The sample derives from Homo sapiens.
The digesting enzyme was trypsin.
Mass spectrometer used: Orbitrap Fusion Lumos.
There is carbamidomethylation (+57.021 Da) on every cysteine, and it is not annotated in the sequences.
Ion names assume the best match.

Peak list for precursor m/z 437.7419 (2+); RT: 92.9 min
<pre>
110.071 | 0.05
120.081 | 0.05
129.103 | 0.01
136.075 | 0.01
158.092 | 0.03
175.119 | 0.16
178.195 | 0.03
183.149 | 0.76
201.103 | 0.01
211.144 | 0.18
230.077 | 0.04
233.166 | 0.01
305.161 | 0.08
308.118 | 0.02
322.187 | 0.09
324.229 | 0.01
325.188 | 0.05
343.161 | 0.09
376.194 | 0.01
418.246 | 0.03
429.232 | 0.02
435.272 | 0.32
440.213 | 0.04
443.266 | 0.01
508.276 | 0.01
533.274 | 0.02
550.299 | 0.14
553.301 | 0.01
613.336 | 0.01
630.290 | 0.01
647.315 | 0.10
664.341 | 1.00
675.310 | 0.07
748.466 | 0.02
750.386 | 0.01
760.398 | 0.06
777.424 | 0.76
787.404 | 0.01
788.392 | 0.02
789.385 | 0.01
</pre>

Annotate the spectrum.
{"175.119": "y1", "322.187": "y2", "435.272": "y3", "550.299": "y4", "664.341": "y5", "777.424": "y6", "211.144": "b2", "325.188": "b3", "440.213": "b4", "553.301": "b5", "158.092": "y1-17", "305.161": "y2-17", "418.246": "y3-17", "533.274": "y4-17", "647.315": "y5-17", "760.398": "y6-17", "183.149": "a2", "429.232": "p-17^2", "230.077": "int(ND)", "343.161": "int(LND)", "120.081": "immonium F"}

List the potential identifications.
PLNDLFR (firm)

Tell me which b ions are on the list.
b2, b3, b4 and b5.

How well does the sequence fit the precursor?
With a calculated m/z of 437.7427, the error comes to -1.8 ppm.

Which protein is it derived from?
Lysosome-associated membrane glycoprotein 2 (LAMP2, P13473), residues 146 to 152.

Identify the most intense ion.
m/z: 664.341 | Ion: y5 | Description: the last 5 residues (NDLFR), charge 1+